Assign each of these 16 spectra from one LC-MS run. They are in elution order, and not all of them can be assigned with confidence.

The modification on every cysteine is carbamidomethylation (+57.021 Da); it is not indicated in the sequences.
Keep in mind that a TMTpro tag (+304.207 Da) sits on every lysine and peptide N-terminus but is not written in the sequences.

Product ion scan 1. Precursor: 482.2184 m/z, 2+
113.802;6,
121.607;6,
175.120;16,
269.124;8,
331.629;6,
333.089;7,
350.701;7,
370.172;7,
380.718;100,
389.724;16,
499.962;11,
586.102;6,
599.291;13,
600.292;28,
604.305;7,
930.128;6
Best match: no peptide assigned

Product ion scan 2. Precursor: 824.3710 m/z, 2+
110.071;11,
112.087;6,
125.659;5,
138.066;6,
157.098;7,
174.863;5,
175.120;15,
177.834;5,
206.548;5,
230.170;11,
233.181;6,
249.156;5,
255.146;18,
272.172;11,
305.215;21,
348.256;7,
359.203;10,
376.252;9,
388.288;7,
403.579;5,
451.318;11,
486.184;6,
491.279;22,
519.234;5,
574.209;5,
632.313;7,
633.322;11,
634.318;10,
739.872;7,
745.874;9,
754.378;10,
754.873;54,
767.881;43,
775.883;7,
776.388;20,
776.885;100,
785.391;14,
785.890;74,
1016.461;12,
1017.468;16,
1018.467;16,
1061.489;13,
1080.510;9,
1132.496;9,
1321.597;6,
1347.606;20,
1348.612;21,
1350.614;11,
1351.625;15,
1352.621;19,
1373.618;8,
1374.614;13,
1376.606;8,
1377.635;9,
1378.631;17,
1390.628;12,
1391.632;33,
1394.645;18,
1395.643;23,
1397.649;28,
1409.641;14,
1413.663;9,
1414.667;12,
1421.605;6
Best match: ADTS(ph)QEICSPR 0.45 or ADT(ph)SQEICSPR 0.45
Annotation for the first candidate:
Imm-R-NH3	112.09
y1	175.12
y2-NH3	255.15
y2	272.17
cleaved tag	305.22
a1	348.26
y3	359.20
b1	376.25
b2	491.28
y4	519.23
y5	632.31

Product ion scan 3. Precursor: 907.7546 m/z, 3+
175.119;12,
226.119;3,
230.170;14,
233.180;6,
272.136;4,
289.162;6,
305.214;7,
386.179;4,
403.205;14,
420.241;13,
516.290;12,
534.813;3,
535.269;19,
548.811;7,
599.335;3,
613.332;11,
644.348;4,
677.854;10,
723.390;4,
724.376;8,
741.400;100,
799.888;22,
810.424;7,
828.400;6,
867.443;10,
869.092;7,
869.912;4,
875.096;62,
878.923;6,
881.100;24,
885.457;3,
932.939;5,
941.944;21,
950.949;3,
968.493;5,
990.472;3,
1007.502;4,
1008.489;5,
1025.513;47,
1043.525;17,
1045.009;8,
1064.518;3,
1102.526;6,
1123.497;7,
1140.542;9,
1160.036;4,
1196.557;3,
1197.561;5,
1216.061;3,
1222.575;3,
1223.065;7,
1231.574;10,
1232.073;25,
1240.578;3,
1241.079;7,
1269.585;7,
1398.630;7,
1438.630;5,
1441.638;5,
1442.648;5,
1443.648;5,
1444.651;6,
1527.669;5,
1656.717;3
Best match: DDKEEEEDGTGS(ph)PQLNNR 0.98
Residues whose order the peaks leave open: K3-E4, E7-D8, G11-S12
Annotation:
y1	175.12
internal PQ	226.12
y2-NH3	272.14
y2	289.16
cleaved tag	305.21
y3-NH3	386.18
y3	403.21
b1	420.24
y4	516.29
b2	535.27
b4²⁺	548.81
b5²⁺	613.33
y5	644.35
b6²⁺	677.85
y6-NH3	724.38
y6	741.40
b8²⁺	799.89
y7-H3PO4	810.42
b9²⁺	828.40
y8-H3PO4	867.44
b10-H2O²⁺	869.91
parent-H3PO4³⁺	875.10
b10²⁺	878.92
b12-H3PO4²⁺	941.94
y9-H3PO4	968.49
b13-H3PO4²⁺	990.47
y10-H3PO4	1025.51
y16-H3PO4²⁺	1045.01
y17-H3PO4²⁺	1102.53
y10	1123.50
y11-H3PO4	1140.54
b15²⁺	1160.04
y12-H3PO4	1269.59
y13-H3PO4	1398.63
y14-H3PO4	1527.67
y15-H3PO4	1656.72

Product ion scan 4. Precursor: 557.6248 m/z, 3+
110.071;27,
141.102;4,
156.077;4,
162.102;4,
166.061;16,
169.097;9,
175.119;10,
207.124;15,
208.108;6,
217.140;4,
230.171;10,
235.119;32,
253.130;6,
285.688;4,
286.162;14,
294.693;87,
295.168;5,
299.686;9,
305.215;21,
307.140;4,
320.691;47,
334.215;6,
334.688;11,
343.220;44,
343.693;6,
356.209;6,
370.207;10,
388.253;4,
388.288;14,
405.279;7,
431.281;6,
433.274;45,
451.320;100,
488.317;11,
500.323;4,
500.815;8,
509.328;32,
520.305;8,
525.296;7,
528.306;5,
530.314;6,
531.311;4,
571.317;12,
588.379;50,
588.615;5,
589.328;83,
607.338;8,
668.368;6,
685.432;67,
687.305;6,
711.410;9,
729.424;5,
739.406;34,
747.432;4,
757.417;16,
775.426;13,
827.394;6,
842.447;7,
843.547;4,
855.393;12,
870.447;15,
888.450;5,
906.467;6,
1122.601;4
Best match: QSS(ph)PAMPHK 0.98
Residues whose order the peaks leave open: P4-A5
Annotation:
Imm-H	110.07
internal PA-CO	141.10
internal PA	169.10
internal PH-CO	207.12
internal PH	235.12
y2²⁺	294.69
cleaved tag	305.22
y3²⁺	343.22
a1	405.28
b1	433.27
y1	451.32
b2	520.31
y2	588.38
b3-H3PO4	589.33
y3	685.43
b3	687.31
b5-H3PO4	757.42
a5	827.39
b5	855.39
b6-H3PO4	888.45

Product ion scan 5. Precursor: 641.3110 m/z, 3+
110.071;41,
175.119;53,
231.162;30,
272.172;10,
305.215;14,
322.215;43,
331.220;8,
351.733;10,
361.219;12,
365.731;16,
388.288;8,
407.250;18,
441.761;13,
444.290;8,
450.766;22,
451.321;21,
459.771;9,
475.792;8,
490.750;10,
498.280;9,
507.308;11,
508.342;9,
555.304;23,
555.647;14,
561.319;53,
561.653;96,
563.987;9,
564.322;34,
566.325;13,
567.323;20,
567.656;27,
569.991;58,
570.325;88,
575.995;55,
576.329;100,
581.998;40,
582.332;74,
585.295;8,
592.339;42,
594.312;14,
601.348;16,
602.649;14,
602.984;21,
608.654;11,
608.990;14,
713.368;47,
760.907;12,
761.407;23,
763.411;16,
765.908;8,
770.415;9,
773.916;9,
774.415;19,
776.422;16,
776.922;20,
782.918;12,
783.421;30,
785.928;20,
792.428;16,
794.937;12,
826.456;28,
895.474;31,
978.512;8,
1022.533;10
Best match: RLS(ph)STS(ph)LASGHSVR 0.75 or RLSS(ph)TS(ph)LASGHSVR 0.20
Annotation for the first candidate:
Imm-H	110.07
y1	175.12
b1²⁺	231.16
cleaved tag	305.22
b3-H3PO4²⁺	322.22
y3	361.22
b4-H3PO4²⁺	365.73
y4	498.28
y5	555.30
parent-H3PO4³⁺	608.65
parent-H3PO4³⁺+i	608.99
y7	713.37
y8	826.46
y9-H3PO4	895.47

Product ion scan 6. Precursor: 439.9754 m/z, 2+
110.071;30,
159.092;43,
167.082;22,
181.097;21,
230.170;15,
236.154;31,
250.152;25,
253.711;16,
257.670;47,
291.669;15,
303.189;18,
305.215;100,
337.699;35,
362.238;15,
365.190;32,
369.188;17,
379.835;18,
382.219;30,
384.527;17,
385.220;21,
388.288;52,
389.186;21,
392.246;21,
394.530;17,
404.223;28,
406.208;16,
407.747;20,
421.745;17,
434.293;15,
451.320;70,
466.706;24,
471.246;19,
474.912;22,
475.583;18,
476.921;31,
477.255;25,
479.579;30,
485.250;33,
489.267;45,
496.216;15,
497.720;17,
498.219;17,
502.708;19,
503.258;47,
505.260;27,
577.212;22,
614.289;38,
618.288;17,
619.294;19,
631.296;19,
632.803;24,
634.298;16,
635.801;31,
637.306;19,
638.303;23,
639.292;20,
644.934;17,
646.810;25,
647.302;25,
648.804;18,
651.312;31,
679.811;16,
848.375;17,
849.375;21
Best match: no reliable match

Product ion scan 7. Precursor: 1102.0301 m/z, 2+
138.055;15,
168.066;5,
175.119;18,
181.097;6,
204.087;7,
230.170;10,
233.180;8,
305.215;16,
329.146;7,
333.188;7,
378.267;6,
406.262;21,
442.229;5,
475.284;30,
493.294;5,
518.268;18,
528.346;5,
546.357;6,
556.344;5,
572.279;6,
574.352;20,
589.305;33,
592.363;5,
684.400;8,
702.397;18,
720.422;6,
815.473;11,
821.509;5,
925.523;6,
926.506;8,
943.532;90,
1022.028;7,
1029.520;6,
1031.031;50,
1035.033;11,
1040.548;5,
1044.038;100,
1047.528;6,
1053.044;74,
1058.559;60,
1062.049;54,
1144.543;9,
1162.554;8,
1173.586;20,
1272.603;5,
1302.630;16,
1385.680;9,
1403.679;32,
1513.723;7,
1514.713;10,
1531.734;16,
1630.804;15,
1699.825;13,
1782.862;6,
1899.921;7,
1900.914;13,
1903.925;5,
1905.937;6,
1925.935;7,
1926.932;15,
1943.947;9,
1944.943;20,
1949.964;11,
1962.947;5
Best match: TSVQT(ph)EDDQLIAGQSAR 0.70 or TS(ph)VQTEDDQLIAGQSAR 0.30
Annotation for the first candidate:
y1	175.12
cleaved tag	305.22
y3	333.19
a1	378.27
b1	406.26
b2-H2O	475.28
b2	493.29
y5	518.27
y6-NH3	572.28
b3-H2O	574.35
y6	589.31
b3	592.36
b4	720.42
y8	815.47
y9-H2O	925.52
y9-NH3	926.51
y9	943.53
y10-H2O	1040.55
b7-H3PO4	1047.53
parent-H3PO4²⁺	1053.04
y10	1058.56
b8-H3PO4	1162.55
y11	1173.59
y12	1302.63
y14-H3PO4	1513.72
y16-H3PO4	1699.83

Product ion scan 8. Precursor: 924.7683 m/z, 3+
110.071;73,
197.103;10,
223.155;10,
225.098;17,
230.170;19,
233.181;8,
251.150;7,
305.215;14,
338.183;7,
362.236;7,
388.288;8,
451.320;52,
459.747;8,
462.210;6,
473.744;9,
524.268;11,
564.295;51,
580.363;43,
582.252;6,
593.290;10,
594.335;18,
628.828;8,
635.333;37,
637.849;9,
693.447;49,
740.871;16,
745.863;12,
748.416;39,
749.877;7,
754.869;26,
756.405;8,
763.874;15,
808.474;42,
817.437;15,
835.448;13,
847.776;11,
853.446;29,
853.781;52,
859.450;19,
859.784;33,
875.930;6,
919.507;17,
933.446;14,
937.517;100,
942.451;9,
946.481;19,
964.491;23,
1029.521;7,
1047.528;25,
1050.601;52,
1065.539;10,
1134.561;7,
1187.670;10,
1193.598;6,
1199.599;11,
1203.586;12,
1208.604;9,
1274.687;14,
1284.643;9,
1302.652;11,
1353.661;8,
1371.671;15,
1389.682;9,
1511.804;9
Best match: GSDALSETS(ph)S(ph)VSHIEDLEK 0.80 or GSDALSET(ph)SS(ph)VSHIEDLEK 0.15
Annotation for the first candidate:
Imm-H	110.07
internal SH-CO	197.10
internal HI-CO	223.16
internal SH	225.10
internal HI	251.15
cleaved tag	305.22
internal SHI	338.18
b1	362.24
y1	451.32
b3	564.30
y2	580.36
y7²⁺	594.34
b4	635.33
y8²⁺	637.85
y3	693.45
b5	748.42
y4	808.47
b6-H2O	817.44
b6	835.45
y5-H2O	919.51
y5	937.52
b7-H2O	946.48
b7	964.49
b8-H2O	1047.53
y6	1050.60
b8	1065.54
b9-H3PO4	1134.56
y7	1187.67
y8	1274.69

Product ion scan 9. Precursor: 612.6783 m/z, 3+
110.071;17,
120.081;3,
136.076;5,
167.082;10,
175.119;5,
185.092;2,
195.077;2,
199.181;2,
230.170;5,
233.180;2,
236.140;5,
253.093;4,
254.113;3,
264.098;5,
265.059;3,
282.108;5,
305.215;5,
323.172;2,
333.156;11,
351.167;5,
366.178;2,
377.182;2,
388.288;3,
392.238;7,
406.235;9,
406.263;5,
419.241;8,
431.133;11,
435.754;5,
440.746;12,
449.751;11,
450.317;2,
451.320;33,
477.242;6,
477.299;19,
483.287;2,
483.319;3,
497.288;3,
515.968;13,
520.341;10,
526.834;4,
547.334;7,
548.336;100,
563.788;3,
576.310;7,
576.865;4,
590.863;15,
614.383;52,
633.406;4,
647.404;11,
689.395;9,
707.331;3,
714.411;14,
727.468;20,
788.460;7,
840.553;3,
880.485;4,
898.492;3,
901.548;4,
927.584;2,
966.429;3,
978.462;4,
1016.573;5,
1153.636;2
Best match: TAAPS(ph)PSLLYK 0.99
Residues whose order the peaks leave open: P4-P6
Annotation:
Imm-Y	136.08
internal PS-H2O	167.08
internal PS	185.09
internal PS(ph)	265.06
cleaved tag	305.22
b1	406.26
y1	451.32
b2	477.30
a3	520.34
y7-H3PO4²⁺	547.33
b3	548.34
y2	614.38
b5-H3PO4	714.41
y3	727.47
y4	840.55
b7-H3PO4	898.49
y5	927.58
b7-H2O	978.46

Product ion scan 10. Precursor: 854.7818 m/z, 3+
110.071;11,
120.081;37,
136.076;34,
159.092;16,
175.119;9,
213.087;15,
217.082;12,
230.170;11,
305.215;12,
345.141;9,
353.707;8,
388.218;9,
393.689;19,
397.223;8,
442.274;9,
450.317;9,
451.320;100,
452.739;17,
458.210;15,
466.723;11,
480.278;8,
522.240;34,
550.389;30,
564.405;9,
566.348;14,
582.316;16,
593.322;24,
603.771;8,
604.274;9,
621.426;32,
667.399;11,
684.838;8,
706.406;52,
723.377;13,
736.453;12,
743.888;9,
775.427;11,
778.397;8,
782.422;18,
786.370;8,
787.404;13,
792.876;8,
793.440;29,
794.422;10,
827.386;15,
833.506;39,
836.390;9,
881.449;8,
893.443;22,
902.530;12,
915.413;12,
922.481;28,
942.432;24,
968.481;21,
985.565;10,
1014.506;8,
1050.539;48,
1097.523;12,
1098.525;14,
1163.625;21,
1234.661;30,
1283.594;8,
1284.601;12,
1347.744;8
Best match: SNSLSEQLAINTS(ph)PDAVK 0.95
Residues whose order the peaks leave open: S1-S3, N11-S13
Annotation:
internal PD	213.09
internal SE	217.08
cleaved tag	305.22
internal SEQ	345.14
y1	451.32
y2	550.39
b3	593.32
y3	621.43
b4	706.41
y4	736.45
b5-H2O	775.43
b5	793.44
y5	833.51
y6-H3PO4	902.53
b6	922.48
b7	1050.54
b8	1163.63
b9	1234.66
b10	1347.74

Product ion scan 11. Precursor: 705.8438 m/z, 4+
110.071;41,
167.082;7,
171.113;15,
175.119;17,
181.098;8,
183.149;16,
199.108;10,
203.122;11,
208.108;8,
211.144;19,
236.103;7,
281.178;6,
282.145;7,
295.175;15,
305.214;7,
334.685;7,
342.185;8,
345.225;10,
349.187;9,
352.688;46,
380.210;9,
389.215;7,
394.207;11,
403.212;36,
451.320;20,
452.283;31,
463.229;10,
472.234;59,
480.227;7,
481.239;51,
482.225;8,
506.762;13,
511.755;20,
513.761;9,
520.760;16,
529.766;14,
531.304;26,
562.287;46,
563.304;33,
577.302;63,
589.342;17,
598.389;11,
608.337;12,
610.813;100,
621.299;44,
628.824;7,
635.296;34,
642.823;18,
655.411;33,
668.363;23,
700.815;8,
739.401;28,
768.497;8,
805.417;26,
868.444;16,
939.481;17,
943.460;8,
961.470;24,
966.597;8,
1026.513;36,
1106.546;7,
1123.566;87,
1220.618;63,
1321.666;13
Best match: FHDTSS(ph)PLMVTPPSAEAHWAVR 0.75 or FHDTS(ph)SPLMVTPPSAEAHWAVR 0.20
Annotation for the first candidate:
Imm-H	110.07
internal AV	171.11
y1	175.12
internal TP-H2O	181.10
internal PL-CO	183.15
internal TP	199.11
internal PL	211.14
internal PPS	282.15
b2²⁺	295.18
cleaved tag	305.21
y5²⁺	334.69
internal PLM	342.19
y3	345.23
b3²⁺	352.69
b4-H2O²⁺	394.21
b4²⁺	403.21
b1	452.28
b6-H3PO4²⁺	481.24
internal PPSAE	482.23
y9²⁺	513.76
b7-H3PO4²⁺	529.77
y4	531.30
y10²⁺	562.29
b2	589.34
y11²⁺	610.81
b8²⁺	635.30
y5	668.36
b9²⁺	700.82
y6	739.40
b4	805.42
y7	868.44
y8	939.48
b6-H3PO4	961.47
y9	1026.51
y10-NH3	1106.55
y10	1123.57
y11	1220.62
y12	1321.67

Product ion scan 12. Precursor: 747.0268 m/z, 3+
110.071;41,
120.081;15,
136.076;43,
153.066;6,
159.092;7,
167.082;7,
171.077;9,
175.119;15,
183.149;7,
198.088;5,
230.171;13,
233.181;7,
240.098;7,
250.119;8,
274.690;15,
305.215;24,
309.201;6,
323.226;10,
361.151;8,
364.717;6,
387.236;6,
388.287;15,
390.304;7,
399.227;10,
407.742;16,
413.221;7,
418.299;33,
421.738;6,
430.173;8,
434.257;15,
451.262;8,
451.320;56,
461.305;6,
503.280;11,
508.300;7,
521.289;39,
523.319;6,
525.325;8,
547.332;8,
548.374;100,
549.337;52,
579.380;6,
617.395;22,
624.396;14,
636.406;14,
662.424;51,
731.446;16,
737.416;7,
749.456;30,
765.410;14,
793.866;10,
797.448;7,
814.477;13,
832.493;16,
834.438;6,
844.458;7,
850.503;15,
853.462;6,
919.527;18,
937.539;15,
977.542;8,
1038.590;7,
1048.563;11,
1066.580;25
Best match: LMLSTSEYS(ph)QS(ph)PK 0.90 or LMLSTSEY(ph)SQS(ph)PK 0.10
Residues whose order the peaks leave open: Y8-S11
Annotation for the first candidate:
Imm-Y	136.08
y2²⁺	274.69
cleaved tag	305.22
y3-H3PO4²⁺	309.20
a1	390.30
b1	418.30
y1	451.32
y2	548.37
b2	549.34
y3-H3PO4	617.40
b3	662.42
b4-H2O	731.45
b4	749.46
b5-H2O	832.49
b5	850.50
b6-H2O	919.53
b6	937.54
a7	1038.59
b7-H2O	1048.56
b7	1066.58

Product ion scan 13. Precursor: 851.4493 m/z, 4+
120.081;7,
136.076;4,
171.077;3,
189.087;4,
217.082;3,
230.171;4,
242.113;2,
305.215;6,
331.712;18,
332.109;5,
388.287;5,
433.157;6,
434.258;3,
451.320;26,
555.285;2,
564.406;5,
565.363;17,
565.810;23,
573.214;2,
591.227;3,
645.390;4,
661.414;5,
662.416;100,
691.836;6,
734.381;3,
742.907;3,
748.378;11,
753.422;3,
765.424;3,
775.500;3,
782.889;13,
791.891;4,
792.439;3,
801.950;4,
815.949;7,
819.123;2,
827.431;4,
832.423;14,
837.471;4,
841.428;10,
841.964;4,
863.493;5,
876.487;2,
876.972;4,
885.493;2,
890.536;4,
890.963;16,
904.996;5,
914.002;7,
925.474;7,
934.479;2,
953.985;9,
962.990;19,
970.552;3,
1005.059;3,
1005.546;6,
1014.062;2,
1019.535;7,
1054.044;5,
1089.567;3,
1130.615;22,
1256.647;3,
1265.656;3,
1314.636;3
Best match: EVSSRPST(ph)PGLSVVSGISATSEDIPNK 0.60 or EVSSRPS(ph)TPGLSVVSGISATSEDIPNK 0.35
Annotation for the first candidate:
internal TS-H2O	171.08
internal TS	189.09
internal SE	217.08
cleaved tag	305.22
y3²⁺	331.71
internal SED	332.11
internal TSED	433.16
b1	434.26
y1	451.32
y2	565.36
b8-H3PO4²⁺	565.81
y3-NH3	645.39
y3	662.42
b10²⁺	691.84
b12-H3PO4²⁺	742.91
b11²⁺	748.38
y4	775.50
b12-H2O²⁺	782.89
b12²⁺	791.89
b13-H3PO4²⁺	792.44
b13-H2O²⁺	832.42
b13²⁺	841.43
b5	863.49
b15-H3PO4²⁺	885.49
y5	890.54
b14²⁺	890.96
b16-H3PO4²⁺	914.00
b15-H2O²⁺	925.47
b15²⁺	934.48
b16-H2O²⁺	953.99
b16²⁺	962.99
b17-H3PO4²⁺	970.55
b18-H3PO4²⁺	1014.06
b17²⁺	1019.54
b18-H2O²⁺	1054.04
y7-NH3	1089.57
b8-H3PO4	1130.62
b23-H3PO4²⁺	1265.66
b23²⁺	1314.64

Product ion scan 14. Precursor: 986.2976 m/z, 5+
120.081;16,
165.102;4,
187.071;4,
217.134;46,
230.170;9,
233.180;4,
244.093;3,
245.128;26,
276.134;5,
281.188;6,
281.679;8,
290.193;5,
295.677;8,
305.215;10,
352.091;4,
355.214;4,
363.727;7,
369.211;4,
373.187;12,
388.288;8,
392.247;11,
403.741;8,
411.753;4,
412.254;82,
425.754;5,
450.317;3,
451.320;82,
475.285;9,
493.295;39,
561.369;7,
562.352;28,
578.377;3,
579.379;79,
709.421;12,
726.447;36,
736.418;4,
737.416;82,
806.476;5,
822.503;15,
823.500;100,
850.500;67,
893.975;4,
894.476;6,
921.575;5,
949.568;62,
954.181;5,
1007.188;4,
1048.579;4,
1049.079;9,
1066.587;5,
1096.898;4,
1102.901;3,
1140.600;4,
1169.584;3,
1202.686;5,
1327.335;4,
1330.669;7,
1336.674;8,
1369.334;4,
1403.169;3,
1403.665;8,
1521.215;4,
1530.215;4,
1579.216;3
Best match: STPFIVPSS(ph)PTEQEGRQDKPMDTSVLSEEGGEPFQK 0.55 or STPFIVPS(ph)SPTEQEGRQDKPMDTSVLSEEGGEPFQK 0.15 or STPFIVPSSPTEQEGRQDKPMDTSVLS(ph)EEGGEPFQK 0.05 or STPFIVPSSPTEQEGRQDKPMDTS(ph)VLSEEGGEPFQK 0.05
Annotation for the first candidate:
Imm-F	120.08
internal EG	187.07
internal PF-CO	217.13
internal QD	244.09
internal PF	245.13
internal FQ	276.13
y2-NH3²⁺	281.68
y2²⁺	290.19
cleaved tag	305.22
internal PSS(ph)	352.09
y3-NH3²⁺	355.21
y3²⁺	363.73
internal PFQ	373.19
b1	392.25
y4-NH3²⁺	403.74
y4²⁺	412.25
y1	451.32
b2-H2O	475.29
b2	493.30
y2-H2O	561.37
a3	562.35
y2	579.38
y3-NH3	709.42
y3	726.45
b4	737.42
y4-NH3	806.48
a5	822.50
y4	823.50
b5	850.50
a6	921.58
b6	949.57
y7-H2O	1048.58
y7	1066.59
b9-H3PO4	1202.69

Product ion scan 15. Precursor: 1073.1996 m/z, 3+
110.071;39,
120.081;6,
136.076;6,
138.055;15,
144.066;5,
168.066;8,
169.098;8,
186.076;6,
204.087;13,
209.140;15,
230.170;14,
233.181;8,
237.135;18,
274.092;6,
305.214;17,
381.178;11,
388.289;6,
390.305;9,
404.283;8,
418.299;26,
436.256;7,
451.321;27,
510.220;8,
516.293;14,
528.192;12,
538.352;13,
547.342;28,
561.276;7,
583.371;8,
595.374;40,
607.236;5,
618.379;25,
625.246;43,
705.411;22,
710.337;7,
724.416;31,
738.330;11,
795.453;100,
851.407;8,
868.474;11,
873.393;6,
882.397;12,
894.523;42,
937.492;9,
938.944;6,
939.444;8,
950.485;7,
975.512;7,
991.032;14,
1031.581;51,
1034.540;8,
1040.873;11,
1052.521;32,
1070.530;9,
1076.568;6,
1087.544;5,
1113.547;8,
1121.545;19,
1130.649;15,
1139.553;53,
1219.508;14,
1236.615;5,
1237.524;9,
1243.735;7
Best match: LEASYSDS(ph)PPGEEDLLVHVAEGSK 0.75 or LEASYS(ph)DSPPGEEDLLVHVAEGSK 0.25
Annotation for the first candidate:
Imm-H	110.07
Imm-Y	136.08
internal VH-CO	209.14
internal VH	237.14
cleaved tag	305.21
internal PPGE	381.18
a1	390.31
b1	418.30
y1	451.32
internal PPGEE	510.22
y7²⁺	516.29
internal PGEED	528.19
y2	538.35
b2	547.34
y3	595.37
b3	618.38
internal PPGEED	625.25
b4	705.41
y4	724.42
y5	795.45
b5	868.47
y6	894.52
b6-H2O	937.49
y16²⁺	991.03
y7	1031.58
b7-H2O	1052.52
b7	1070.53
b18-H3PO4²⁺	1113.55
y8	1130.65
b8-H3PO4	1139.55
b9-H3PO4	1236.62
b8	1237.52
y9	1243.74

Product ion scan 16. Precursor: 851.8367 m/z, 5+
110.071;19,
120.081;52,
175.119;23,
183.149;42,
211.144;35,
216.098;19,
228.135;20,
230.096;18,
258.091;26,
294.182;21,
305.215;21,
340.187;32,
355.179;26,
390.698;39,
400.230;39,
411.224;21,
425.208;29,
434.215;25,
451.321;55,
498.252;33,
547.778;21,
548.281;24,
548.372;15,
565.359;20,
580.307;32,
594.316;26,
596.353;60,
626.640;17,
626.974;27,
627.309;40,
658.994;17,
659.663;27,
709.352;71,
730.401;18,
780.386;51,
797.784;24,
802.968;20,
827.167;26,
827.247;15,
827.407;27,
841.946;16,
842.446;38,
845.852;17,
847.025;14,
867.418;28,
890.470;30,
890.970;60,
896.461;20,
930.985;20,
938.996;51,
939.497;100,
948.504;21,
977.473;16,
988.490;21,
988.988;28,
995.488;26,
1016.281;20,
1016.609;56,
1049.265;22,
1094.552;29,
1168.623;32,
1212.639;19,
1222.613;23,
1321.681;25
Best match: unassigned

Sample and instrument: Sample organism: Homo sapiens. Experimental condition: strain: HEC-50B; material: cells; time: 12 days culture; extract: phosphopeptides (Fe-NTA enrichment); mixed conditions: wild type and MAPK14 knockout, 2D monolayer and 3D spheroid; fraction: 3. Digestion: trypsin. Spectra were recorded on Orbitrap Exploris 480 using HCD fragmentation.